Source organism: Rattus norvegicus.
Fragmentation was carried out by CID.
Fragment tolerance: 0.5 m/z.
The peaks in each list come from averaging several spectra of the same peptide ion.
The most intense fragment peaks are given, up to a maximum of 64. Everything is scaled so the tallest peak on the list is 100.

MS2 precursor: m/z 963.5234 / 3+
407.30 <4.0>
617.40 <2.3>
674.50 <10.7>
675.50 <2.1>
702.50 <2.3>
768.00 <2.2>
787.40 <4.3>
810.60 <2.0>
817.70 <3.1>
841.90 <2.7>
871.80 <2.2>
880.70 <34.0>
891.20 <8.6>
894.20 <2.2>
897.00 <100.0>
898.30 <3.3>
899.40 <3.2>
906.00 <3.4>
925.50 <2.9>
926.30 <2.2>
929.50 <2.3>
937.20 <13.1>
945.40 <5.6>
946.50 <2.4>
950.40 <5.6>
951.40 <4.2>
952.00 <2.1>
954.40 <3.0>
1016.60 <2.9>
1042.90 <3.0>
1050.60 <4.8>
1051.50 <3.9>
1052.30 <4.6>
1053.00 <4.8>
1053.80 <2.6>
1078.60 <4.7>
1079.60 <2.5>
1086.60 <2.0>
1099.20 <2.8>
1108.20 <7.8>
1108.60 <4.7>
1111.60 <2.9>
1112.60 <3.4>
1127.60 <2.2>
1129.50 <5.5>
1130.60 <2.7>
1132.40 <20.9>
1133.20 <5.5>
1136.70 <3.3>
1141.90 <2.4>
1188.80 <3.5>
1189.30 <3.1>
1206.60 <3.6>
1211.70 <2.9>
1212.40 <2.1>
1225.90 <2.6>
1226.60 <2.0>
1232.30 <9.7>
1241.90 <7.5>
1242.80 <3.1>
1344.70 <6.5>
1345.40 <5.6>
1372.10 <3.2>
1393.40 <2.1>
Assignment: LSPQSIYNLLPQKAEQGAYLGPLPYK
Estimated confidence: almost certain, 99%
Modified residues: none; Molecular formula: C135H210N32O38; Monoisotopic mass: 2887.5484 Da; Intensity explained: 71%; Bonds covered: 15 of 25; Source protein: Alpha-1-macroglobulin (A1m, Q63041); Residues: 612-637; Residues the ladder does not order: L1-S2, P3-Q4, S5-I6, N8-L9, K13-E15, G17-A18, P22-L23, P24-K26
Ion assignments:
407.30 <4.0> <y3>
617.40 <2.3> <y5>
674.50 <10.7> <y6>
675.50 <2.1> <y6 13C>
702.50 <2.3> <?>
768.00 <2.2> <y14^2>
787.40 <4.3> <y7>
810.60 <2.0> <?>
817.70 <3.1> <?>
841.90 <2.7> <b15^2>
871.80 <2.2> <?>
880.70 <34.0> <y16^2>
891.20 <8.6> <y24-H2O^3 or y24-NH3^3>
894.20 <2.2> <?>
897.00 <100.0> <y24^3 or b16-H2O^2>
898.30 <3.3> <?>
899.40 <3.2> <?>
906.00 <3.4> <b16^2>
925.50 <2.9> <?>
926.30 <2.2> <?>
929.50 <2.3> <?>
937.20 <13.1> <y17^2>
945.40 <5.6> <?>
946.50 <2.4> <?>
950.40 <5.6> <y8>
951.40 <4.2> <y8 13C>
952.00 <2.1> <?>
954.40 <3.0> <?>
1016.60 <2.9> <b9>
1042.90 <3.0> <?>
1050.60 <4.8> <y19^2>
1051.50 <3.9> <?>
1052.30 <4.6> <?>
1053.00 <4.8> <?>
1053.80 <2.6> <?>
1078.60 <4.7> <y10>
1079.60 <2.5> <y10 13C>
1086.60 <2.0> <?>
1099.20 <2.8> <?>
1108.20 <7.8> <b20^2>
1108.60 <4.7> <?>
1111.60 <2.9> <b10-H2O>
1112.60 <3.4> <b10-NH3>
1127.60 <2.2> <?>
1129.50 <5.5> <b10>
1130.60 <2.7> <b10 13C>
1132.40 <20.9> <y20^2>
1133.20 <5.5> <?>
1136.70 <3.3> <b21^2>
1141.90 <2.4> <?>
1188.80 <3.5> <?>
1189.30 <3.1> <?>
1206.60 <3.6> <y11>
1211.70 <2.9> <?>
1212.40 <2.1> <?>
1225.90 <2.6> <?>
1226.60 <2.0> <b11>
1232.30 <9.7> <y22^2>
1241.90 <7.5> <?>
1242.80 <3.1> <?>
1344.70 <6.5> <y24^2>
1345.40 <5.6> <?>
1372.10 <3.2> <?>
1393.40 <2.1> <?>